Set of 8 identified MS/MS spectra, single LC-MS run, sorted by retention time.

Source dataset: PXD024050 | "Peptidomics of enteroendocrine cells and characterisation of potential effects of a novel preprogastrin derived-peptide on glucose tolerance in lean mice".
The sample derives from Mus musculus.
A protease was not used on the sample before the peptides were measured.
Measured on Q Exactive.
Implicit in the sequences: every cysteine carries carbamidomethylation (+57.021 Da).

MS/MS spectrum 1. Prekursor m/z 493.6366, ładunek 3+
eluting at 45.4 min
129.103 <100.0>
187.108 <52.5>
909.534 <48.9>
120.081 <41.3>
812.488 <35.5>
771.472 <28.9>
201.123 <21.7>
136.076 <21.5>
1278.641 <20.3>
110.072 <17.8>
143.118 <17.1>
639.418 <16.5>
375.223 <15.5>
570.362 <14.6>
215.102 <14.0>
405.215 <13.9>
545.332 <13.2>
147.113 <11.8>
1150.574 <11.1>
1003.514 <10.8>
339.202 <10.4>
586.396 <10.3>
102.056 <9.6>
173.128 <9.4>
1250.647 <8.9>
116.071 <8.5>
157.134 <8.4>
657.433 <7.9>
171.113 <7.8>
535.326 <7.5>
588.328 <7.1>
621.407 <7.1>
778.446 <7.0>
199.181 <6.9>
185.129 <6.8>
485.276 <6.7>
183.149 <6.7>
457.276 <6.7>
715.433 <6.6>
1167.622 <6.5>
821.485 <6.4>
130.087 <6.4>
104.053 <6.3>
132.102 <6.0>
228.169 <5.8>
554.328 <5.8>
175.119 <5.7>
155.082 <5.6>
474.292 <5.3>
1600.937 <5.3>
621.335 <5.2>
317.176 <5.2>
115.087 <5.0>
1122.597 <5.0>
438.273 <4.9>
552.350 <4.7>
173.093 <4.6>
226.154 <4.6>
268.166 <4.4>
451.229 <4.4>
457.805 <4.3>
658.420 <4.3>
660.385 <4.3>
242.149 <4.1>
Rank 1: LKQSLPPGLAVKDL, almost certain
Backbone bonds with an ion: 9 of 13 | Protein: Large ribosomal subunit protein eL38 (Rpl38, Q9JJI8) | Residues: 56-69
What each peak is: [(132.102, "y(1)"), (375.223, "y(3)"), (474.292, "y(4)"), (545.332, "y(5)"), (658.420, "y(6)"), (715.433, "y(7)"), (812.488, "y(8)"), (909.534, "y(9)"), (457.276, "b(4)"), (570.362, "b(5)"), (821.485, "b(8)"), (552.350, "b(5)-18"), (242.149, "int. GLA"), (268.166, "int. PGL"), (339.202, "int. PGLA"), (438.273, "int. PGLAV"), (535.326, "int. PPGLAV")]

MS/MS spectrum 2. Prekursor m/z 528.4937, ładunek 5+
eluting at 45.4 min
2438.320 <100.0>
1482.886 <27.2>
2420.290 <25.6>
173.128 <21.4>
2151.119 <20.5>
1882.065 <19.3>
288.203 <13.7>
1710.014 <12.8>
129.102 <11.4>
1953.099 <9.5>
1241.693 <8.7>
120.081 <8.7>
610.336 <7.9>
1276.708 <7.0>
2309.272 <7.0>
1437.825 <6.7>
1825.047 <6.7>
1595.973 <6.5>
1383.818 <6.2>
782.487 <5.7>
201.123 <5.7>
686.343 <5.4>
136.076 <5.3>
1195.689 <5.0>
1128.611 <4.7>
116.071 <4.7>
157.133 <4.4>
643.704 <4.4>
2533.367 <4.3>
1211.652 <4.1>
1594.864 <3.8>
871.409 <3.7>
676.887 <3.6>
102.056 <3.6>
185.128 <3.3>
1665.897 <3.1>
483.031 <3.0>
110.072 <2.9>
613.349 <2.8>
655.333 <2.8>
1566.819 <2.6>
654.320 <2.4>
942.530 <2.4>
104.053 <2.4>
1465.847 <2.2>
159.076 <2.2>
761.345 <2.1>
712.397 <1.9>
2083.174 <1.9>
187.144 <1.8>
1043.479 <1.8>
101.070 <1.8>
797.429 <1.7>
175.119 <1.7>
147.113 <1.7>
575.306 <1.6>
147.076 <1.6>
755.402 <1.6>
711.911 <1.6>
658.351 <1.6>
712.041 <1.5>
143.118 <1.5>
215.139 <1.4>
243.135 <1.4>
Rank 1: SLERAEAGDNLGALVRGLKREDLR, highly likely
Backbone bonds with an ion: 10 of 23 | Protein: Elongation factor Tu, mitochondrial (Tufm, Q8BFR5) | Residues: 312-335
What each peak is: [(175.119, "y(1)"), (288.203, "y(2)"), (1482.886, "y(13)"), (1595.973, "y(14)"), (1710.014, "y(15)"), (1825.047, "y(16)"), (1882.065, "y(17)"), (1953.099, "y(18)"), (2309.272, "y(21)"), (2438.320, "y(22)"), (201.123, "b(2)"), (686.343, "b(6)"), (1043.479, "b(10)"), (173.128, "a(2)"), (658.351, "a(6)"), (157.133, "int. AL-28"), (185.128, "int. AL"), (215.139, "int. LE-28"), (243.135, "int. LE"), (102.056, "Imm-E")]

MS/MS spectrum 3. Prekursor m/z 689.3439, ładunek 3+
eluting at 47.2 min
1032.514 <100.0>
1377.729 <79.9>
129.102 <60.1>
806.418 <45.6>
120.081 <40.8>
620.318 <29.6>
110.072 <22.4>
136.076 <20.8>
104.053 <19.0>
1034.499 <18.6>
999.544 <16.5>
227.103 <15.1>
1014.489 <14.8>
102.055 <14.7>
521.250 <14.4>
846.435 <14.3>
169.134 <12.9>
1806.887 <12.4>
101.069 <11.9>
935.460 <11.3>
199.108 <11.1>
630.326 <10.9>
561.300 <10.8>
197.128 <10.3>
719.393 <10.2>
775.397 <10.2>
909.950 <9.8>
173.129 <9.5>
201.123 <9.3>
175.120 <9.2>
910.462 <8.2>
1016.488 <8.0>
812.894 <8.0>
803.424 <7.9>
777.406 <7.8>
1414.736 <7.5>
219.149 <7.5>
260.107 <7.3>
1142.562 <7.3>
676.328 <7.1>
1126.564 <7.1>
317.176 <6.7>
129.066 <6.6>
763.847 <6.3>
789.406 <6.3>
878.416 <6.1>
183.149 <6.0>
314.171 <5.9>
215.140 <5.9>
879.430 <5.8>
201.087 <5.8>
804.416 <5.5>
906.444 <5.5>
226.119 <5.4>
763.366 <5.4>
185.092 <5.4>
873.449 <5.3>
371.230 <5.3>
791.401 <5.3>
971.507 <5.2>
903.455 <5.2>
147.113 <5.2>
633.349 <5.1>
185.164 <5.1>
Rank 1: MQKEIFEQPESVVNTMR, highly likely
Backbone bonds with an ion: 12 of 16 | Protein: Glutamine--fructose-6-phosphate aminotransferase [isomerizing] 1 (Gfpt1, P47856) | Residues: 341-357
What each peak is: [(175.120, "y(1)"), (521.250, "y(4)"), (620.318, "y(5)"), (719.393, "y(6)"), (806.418, "y(7)"), (935.460, "y(8)"), (1032.514, "y(9)"), (775.397, "y(13)^2"), (1806.887, "y(15)"), (260.107, "b(2)"), (630.326, "b(5)"), (777.406, "b(6)"), (906.444, "b(7)"), (1034.499, "b(8)"), (789.406, "y(7)-17"), (1014.489, "y(9)-18"), (1142.562, "y(10)-18"), (1016.488, "b(8)-18"), (199.108, "int. PE-28"), (226.119, "int. QP"), (227.103, "int. PE"), (371.230, "int. KEI"), (102.055, "Imm-E"), (104.053, "Imm-M"), (120.081, "Imm-F")]

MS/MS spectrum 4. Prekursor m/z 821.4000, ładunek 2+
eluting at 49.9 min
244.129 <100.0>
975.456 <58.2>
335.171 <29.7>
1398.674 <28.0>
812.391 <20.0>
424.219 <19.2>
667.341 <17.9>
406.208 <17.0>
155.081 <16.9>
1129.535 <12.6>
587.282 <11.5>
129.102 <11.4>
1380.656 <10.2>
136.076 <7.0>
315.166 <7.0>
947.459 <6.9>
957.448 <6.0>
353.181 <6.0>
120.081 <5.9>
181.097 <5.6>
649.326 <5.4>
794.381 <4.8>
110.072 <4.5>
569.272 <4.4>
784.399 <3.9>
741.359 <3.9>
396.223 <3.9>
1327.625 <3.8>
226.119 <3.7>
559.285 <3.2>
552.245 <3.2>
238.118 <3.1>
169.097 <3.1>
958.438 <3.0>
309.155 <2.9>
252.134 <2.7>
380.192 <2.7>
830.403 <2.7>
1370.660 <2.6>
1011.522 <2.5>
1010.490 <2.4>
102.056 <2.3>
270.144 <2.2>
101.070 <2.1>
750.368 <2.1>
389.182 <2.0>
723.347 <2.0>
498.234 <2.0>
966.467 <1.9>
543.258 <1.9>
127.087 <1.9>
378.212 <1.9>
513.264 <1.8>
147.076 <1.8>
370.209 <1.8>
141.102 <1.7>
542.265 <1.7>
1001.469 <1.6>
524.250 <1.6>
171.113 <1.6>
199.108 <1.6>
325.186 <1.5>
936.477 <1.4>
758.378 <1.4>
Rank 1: YPGPTAPGAYPGPTAPGA, highly likely
Backbone bonds with an ion: 8 of 17 | Protein: Galectin-3 (Lgals3, P16110) | Residues: 71-88
What each peak is: [(147.076, "y(2)"), (244.129, "y(3)"), (315.166, "y(4)"), (513.264, "y(6)"), (667.341, "y(8)"), (830.403, "y(9)"), (587.282, "b(6)"), (741.359, "b(8)"), (812.391, "b(9)"), (975.456, "b(10)"), (1129.535, "b(12)"), (1327.625, "b(14)"), (1398.674, "b(15)"), (226.119, "y(3)-18"), (649.326, "y(8)-18"), (498.234, "b(5)-18"), (569.272, "b(6)-18"), (723.347, "b(8)-18"), (794.381, "b(9)-18"), (957.448, "b(10)-18"), (1380.656, "b(15)-18"), (559.285, "a(6)"), (784.399, "a(9)"), (947.459, "a(10)"), (127.087, "int. PG-28"), (141.102, "int. AP-28"), (155.081, "int. PG"), (169.097, "int. AP"), (171.113, "int. PT-28"), (181.097, "int. PT-18"), (199.108, "int. PT"), (252.134, "int. PGP"), (270.144, "int. PTA"), (353.181, "int. PGPT"), (389.182, "int. PGAY"), (424.219, "int. PGPTA"), (543.258, "int. PGAYPG"), (136.076, "Imm-Y")]

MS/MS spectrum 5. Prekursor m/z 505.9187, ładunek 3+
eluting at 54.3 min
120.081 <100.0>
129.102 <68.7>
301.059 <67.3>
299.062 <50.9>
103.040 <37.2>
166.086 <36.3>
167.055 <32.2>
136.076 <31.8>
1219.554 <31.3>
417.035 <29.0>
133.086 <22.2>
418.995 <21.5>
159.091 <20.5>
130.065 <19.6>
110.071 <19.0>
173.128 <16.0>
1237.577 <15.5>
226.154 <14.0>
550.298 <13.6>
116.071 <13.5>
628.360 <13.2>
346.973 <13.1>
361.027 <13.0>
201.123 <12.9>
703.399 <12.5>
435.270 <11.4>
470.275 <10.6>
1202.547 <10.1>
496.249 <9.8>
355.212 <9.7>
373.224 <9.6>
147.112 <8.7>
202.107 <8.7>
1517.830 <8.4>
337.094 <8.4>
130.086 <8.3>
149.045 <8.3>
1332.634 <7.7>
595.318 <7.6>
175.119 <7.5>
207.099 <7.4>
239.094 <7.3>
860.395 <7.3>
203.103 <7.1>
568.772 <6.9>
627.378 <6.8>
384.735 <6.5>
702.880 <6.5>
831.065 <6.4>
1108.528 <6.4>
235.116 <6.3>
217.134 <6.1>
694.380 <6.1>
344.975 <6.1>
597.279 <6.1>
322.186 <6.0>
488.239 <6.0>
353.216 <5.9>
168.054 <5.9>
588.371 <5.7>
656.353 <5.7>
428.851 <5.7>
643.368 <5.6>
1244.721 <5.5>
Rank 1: KPFPWGDGNHTLF, almost certain
Backbone bonds with an ion: 7 of 12 | Protein: Cytochrome c oxidase subunit 6A1, mitochondrial (Cox6a1, P43024) | Residues: 84-96
What each peak is: [(166.086, "y(1)"), (860.395, "y(8)"), (226.154, "b(2)"), (373.224, "b(3)"), (470.275, "b(4)"), (656.353, "b(5)"), (568.772, "b(10)^2"), (1237.577, "b(11)"), (355.212, "b(3)-18"), (1219.554, "b(11)-18"), (1332.634, "b(12)-18"), (628.360, "a(5)"), (110.071, "Imm-H"), (120.081, "Imm-F"), (159.091, "Imm-W")]

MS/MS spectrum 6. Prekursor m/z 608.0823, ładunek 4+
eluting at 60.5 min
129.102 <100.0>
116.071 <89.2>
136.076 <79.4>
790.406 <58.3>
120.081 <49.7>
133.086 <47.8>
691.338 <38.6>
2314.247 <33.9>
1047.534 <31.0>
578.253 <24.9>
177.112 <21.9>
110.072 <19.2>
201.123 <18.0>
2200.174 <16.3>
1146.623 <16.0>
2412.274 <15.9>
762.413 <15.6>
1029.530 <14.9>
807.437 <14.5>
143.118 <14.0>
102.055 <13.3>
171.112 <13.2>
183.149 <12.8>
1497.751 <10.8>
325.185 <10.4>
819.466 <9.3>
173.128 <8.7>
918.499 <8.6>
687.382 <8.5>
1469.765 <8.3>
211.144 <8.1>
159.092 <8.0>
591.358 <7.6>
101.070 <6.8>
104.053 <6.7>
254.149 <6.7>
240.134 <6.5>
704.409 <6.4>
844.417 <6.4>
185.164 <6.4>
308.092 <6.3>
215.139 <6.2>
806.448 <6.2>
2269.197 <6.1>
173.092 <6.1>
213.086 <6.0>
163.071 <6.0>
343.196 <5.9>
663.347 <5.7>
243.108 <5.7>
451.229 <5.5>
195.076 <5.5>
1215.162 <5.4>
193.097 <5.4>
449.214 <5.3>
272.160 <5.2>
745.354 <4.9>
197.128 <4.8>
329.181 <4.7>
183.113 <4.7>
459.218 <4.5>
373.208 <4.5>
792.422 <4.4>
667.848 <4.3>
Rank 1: RYEEIVKEVSTYIKKIGYNP, almost certain
Backbone bonds with an ion: 12 of 19 | Protein: Elongation factor 1-alpha 1 (Eef1a1, P10126) | Residues: 166-185
What each peak is: [(116.071, "y(1)"), (819.466, "y(7)"), (449.214, "b(3)"), (578.253, "b(4)"), (691.338, "b(5)"), (790.406, "b(6)"), (918.499, "b(7)"), (1047.534, "b(8)"), (1146.623, "b(9)"), (667.848, "b(11)^2"), (1497.751, "b(12)"), (2200.174, "b(18)"), (2314.247, "b(19)"), (213.086, "y(2)-17"), (1029.530, "b(8)-18"), (663.347, "a(5)"), (762.413, "a(6)"), (1469.765, "a(12)"), (143.118, "int. IG-28"), (171.112, "int. IG"), (102.055, "Imm-E"), (136.076, "Imm-Y")]

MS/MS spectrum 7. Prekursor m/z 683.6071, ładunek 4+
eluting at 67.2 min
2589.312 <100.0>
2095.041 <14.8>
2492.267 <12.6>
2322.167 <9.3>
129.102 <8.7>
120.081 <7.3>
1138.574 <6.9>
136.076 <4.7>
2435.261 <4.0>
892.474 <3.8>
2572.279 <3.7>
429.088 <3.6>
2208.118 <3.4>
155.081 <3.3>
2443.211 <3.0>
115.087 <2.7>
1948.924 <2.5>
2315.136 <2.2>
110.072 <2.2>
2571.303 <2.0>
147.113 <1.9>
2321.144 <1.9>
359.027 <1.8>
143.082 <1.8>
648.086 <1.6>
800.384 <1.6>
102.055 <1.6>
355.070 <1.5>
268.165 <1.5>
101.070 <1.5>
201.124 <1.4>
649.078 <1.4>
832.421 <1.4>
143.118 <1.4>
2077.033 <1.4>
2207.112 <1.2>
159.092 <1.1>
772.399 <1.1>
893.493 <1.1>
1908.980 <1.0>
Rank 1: AAPGLNLGEIMNEMRQRYEVLAQK, highly likely
Backbone bonds with an ion: 8 of 23 | Protein: Keratin, type I cytoskeletal 20 (Krt20, Q9D312) | Residues: 236-259
What each peak is: [(147.113, "y(1)"), (1908.980, "y(15)"), (2095.041, "y(17)"), (2208.118, "y(18)"), (2322.167, "y(19)"), (2435.261, "y(20)"), (2492.267, "y(21)"), (2589.312, "y(22)"), (648.086, "y(22)^4"), (143.082, "b(2)"), (129.102, "y(1)-18"), (2077.033, "y(17)-18"), (2571.303, "y(22)-18"), (2572.279, "y(22)-17"), (115.087, "a(2)"), (155.081, "int. PG"), (268.165, "int. PGL"), (101.070, "Imm-Q"), (102.055, "Imm-E"), (136.076, "Imm-Y")]

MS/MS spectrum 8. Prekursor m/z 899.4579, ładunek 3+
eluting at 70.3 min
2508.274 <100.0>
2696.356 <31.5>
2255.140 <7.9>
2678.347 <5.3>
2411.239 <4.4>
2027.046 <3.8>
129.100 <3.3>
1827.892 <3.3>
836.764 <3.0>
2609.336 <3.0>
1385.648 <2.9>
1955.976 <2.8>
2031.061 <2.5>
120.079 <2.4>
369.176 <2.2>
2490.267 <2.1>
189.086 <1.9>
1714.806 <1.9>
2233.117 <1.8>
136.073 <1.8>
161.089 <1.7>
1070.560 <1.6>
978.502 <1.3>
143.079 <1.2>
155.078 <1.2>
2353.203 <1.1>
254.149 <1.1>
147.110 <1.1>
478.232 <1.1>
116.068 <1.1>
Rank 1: STPGVDLAKILSEMRSQYEIMAEK, highly likely
Backbone bonds with an ion: 11 of 23 | Protein: Keratin, type I cytoskeletal 19 (Krt19, P19001) | Residues: 242-265
What each peak is: [(478.232, "y(4)"), (1385.648, "y(11)"), (1714.806, "y(14)"), (1827.892, "y(15)"), (1955.976, "y(16)"), (978.502, "y(16)^2"), (2027.046, "y(17)"), (1070.560, "y(18)^2"), (2255.140, "y(19)"), (2411.239, "y(21)"), (2508.274, "y(22)"), (836.764, "y(22)^3"), (2609.336, "y(23)"), (189.086, "b(2)"), (2490.267, "y(22)-18"), (161.089, "a(2)"), (2696.356, "p"), (254.149, "int. PGV"), (369.176, "int. PGVD"), (136.073, "Imm-Y")]